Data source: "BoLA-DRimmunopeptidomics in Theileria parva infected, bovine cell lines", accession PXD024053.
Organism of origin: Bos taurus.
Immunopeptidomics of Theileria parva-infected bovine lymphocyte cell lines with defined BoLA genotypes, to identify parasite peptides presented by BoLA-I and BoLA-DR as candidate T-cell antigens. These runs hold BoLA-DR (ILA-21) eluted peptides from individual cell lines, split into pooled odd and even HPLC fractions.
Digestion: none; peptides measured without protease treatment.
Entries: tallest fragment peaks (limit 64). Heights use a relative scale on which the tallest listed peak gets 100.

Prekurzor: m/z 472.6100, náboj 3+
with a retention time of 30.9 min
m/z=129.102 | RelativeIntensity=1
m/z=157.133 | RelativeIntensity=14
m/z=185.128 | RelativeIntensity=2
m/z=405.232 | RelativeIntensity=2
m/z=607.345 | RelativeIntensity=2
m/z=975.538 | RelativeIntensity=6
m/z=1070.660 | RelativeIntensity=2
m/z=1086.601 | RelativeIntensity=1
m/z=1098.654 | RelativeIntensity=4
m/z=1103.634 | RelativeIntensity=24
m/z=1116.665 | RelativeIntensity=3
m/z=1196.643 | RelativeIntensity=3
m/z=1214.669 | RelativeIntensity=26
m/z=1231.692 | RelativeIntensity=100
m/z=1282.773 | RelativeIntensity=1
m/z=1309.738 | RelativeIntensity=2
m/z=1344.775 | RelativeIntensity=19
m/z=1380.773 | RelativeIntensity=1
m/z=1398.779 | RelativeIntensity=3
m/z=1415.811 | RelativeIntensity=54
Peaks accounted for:
975.54 y8+
1103.63 y9+
1231.69 y10+
1344.78 y11+
185.13 b2+
1282.77 b11+
1086.60 y9-NH3+
1214.67 y10-NH3+
607.35 y10-H2O++
157.13 a2+
1415.81 parent+
Shortlist:
* AIQKMTRVRVVD 90%
Modifications: none
Elemental formula: C60H110N20O17S
Precursor error: +0.2 ppm
From protein: Large ribosomal subunit protein uL14m (MRPL14, Q1JQ99)
Residues whose order the peaks leave open: M5-V11